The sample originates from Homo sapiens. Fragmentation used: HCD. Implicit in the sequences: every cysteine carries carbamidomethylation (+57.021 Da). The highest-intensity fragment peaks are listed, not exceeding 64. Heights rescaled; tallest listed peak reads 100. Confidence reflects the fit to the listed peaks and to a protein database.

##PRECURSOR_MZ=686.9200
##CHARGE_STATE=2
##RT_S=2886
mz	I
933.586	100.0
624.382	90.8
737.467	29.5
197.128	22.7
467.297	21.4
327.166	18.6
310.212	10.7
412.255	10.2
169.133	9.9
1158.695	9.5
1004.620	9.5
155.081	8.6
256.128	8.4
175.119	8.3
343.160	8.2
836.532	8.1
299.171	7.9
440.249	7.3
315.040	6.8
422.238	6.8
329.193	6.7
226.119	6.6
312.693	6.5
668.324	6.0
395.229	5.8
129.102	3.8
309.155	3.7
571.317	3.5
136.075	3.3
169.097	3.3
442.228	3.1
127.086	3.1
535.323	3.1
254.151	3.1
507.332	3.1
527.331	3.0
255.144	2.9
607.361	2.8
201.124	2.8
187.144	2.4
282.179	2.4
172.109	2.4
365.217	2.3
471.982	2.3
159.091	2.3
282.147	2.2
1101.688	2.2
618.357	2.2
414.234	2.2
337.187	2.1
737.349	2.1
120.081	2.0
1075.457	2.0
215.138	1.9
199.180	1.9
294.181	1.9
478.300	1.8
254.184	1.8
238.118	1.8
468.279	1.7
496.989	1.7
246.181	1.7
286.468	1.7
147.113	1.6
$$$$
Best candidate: ITGPAPVLPPAALR (confidence 99%)
Mods: none
Chemical formula: C64H109N17O16
Calculated monoisotopic mass: 1371.8238 Da
Matched intensity: 77%
Organism: Homo sapiens
Order taken from the database: I1-T2, P10-L13
Explained peaks: y1 = 175.119, y5 = 527.331, y6 = 624.382, y7 = 737.467, y8 = 836.532, y9 = 933.586, y9++ = 467.297, y10 = 1004.620, y11 = 1101.688, y12 = 1158.695, b2 = 215.138, b5 = 440.249, y6-NH3 = 607.361, b2-H2O = 197.128, b3-H2O = 254.151, b5-H2O = 422.238, b7-H2O = 618.357, a2 = 187.144, a5 = 412.255, int(GP-CO) = 127.086, int(GP) = 155.081, int(PA) = 169.097, int(GPA) = 226.119, int(TGP-H2O) = 238.118, int(TGP) = 256.128, int(PVL) = 310.212, int(TGPA) = 327.166, int(PPAA) = 337.187, int(PAPV) = 365.217, int(PAPVL) = 478.300